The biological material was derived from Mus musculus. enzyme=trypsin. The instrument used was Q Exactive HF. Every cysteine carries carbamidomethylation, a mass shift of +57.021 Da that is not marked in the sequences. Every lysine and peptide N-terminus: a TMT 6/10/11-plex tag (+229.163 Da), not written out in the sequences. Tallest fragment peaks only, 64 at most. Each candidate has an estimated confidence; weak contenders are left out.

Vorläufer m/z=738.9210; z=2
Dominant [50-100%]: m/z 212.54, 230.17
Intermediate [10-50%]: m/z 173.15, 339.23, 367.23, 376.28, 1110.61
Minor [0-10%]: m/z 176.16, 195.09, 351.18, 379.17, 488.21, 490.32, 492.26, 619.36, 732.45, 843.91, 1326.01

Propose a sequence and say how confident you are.
HPSGHLENK - very high, 99%

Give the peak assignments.
230.17 → whole tag
339.23 → a1
367.23 → b1
376.28 → y1
379.17 → internal PSGH
490.32 → y2
492.26 → internal PSGHL
619.36 → y3
732.45 → y4
1110.61 → y8

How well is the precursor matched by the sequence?
The expected m/z is 738.9198, making the error +1.6 ppm.

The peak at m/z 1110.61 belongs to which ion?
m/z 1110.61 is labelled y8, which refers to the last 8 residues (PSGHLENK), charge 1+.

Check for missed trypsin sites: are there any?
The peptide contains none.

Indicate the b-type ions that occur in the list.
b1.